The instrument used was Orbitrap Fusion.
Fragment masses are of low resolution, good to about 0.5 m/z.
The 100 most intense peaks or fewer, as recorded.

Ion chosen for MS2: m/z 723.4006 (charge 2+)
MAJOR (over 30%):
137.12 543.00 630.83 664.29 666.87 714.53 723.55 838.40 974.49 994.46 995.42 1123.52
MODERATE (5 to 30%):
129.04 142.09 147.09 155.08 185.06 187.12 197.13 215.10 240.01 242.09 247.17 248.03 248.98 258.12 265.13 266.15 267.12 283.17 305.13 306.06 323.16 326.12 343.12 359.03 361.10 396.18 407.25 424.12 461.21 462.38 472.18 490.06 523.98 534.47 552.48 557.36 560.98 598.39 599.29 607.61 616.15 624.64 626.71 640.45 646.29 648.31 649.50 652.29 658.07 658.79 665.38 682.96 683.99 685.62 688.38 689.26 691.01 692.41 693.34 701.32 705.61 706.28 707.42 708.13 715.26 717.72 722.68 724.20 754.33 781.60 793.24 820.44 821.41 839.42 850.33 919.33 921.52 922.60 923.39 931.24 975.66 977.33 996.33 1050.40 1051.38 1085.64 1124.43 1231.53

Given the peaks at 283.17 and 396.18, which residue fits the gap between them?
Gap of 113.01 observed, consistent with residue mass 113.08 for leucine or isoleucine (L/I).

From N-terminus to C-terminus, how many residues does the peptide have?
12 amino acid residues.

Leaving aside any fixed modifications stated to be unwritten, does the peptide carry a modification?
Yes. On the peptide: a heavy SILAC label on K5 and a heavy SILAC label on K12.

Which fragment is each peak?
y1 at 155.08, y2 at 283.17, y3 at 396.18, y5 at 652.29, y7 at 838.40, y8 at 974.49, y10 at 1231.53, y11^2 at 666.87, b2 at 215.10, b4 at 472.18, b9 at 1050.40, y1-18 at 137.12, y2-18 at 265.13, y7-18 at 820.44, y7-17 at 821.41, b2-18 at 197.13, b3-18 at 326.12, b6-17 at 648.31, a2 at 187.12, precursor-18^2 at 714.53, y7 13C at 839.42, y8 13C at 975.66, b9 13C at 1051.38

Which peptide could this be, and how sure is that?
* LTEQK[Label:13C(6)15N(2)]GEQQIQK[Label:13C(6)15N(2)] (near certain)

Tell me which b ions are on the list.
b2, b4 and b9.

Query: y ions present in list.
y1, y2, y3, y5, y7, y8, y10 and y11.

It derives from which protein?
FACT complex subunit SPT16 (SUPT16H, Q9Y5B9), residues 493 to 504.